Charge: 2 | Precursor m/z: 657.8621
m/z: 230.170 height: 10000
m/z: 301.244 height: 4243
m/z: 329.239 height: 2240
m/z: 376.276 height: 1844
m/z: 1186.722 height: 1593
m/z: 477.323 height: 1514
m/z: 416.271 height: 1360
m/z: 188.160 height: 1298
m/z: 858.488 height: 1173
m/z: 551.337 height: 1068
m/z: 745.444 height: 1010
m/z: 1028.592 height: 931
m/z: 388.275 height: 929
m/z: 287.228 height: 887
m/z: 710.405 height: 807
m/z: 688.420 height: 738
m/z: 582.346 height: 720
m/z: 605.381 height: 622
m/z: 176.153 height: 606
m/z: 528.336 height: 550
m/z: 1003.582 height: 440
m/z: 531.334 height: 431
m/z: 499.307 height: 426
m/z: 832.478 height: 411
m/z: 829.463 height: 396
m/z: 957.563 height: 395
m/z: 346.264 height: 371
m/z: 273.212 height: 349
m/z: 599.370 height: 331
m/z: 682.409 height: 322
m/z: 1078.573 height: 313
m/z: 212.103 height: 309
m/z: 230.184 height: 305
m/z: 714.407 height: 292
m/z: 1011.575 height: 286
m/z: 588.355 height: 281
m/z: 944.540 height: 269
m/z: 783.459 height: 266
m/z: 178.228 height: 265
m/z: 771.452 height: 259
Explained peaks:
376.28  y1 +K[TMT6plex]
477.32  y2 +T
605.38  y3 +Q
329.24  b1 +[TMT6plex]-V
416.27  b2 +S
588.36  y3-17
688.42  y4-64
499.31  b3-64
301.24  a1
388.28  a2
230.17  cleaved tag
Likeliest peptide: [TMT6plex]-VSM[Oxidation]M[Oxidation]QTK[TMT6plex]
Probability correct: 99%
Modified residues: a TMT 6/10/11-plex tag on the N-terminus, oxidation on M3, oxidation on M4 and a TMT 6/10/11-plex tag on K7 | Monoisotopic mass: 1313.7089 Da | Intensity explained: 59% | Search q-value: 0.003 | Source protein: Heparin cofactor 2 (SERPIND1, P05546) | Protein positions: 323-329 | Protein's organism: Homo sapiens | Observed mass: 1313.710 Da

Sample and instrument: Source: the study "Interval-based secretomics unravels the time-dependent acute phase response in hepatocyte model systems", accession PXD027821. The analysed material came from Homo sapiens. Secretomes dried, processed by SP3, digested with trypsin/LysC, TMT-labelled, pooled, high-pH reversed-phase fractionated into 8 fractions; nanoLC C18 50 cm, DDA on Q Exactive Plus or Orbitrap Fusion Lumos. Digestion was done with trypsin.